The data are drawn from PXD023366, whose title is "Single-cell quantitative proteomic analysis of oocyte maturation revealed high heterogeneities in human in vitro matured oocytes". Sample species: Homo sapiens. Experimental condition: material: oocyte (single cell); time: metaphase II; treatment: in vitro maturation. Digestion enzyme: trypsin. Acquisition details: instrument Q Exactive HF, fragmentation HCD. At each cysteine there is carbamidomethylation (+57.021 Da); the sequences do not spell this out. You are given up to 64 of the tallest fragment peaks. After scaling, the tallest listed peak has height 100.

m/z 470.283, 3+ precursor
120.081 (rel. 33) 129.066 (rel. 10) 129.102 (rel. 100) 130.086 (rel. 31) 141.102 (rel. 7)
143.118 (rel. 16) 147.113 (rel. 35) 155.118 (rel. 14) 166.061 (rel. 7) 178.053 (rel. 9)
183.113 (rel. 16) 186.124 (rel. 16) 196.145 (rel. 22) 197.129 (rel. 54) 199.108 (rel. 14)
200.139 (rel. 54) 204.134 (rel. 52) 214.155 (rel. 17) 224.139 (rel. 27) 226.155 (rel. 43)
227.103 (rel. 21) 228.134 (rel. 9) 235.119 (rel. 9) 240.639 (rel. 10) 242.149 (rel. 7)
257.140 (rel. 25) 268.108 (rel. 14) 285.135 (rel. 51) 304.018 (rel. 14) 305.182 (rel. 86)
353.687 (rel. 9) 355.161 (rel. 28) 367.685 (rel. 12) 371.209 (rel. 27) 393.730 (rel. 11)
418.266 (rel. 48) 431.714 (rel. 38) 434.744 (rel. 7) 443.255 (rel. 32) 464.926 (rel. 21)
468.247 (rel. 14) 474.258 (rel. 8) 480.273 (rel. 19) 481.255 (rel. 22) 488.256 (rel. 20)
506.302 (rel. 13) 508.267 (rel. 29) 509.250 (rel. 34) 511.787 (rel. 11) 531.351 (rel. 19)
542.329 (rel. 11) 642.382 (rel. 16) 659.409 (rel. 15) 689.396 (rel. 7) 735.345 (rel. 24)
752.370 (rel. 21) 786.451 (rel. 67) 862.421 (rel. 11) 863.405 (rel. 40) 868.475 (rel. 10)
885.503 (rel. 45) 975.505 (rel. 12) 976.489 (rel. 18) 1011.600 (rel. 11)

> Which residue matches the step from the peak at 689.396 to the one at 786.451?
Observed difference: 97.055. Matching residue: proline (P). Residue mass: 97.053.

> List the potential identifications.
NLGIPKPFGPQIK (very high, 99%)

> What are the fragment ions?
120.081: imm. F, 129.102: y1-H2O, 130.086: y1-NH3, 147.113: y1, 200.139: a2, 228.134: b2, 393.730: y7++, 506.302: y9++, 542.329: y5, 689.396: y6, 786.451: y7, 1011.600: y9

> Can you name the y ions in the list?
y1, y5, y6, y7 and y9.

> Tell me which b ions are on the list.
b2.

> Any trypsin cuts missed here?
It has none.

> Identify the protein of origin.
Inactive protein-arginine deiminase type-6 (PADI6, Q6TGC4), residues 626 to 638.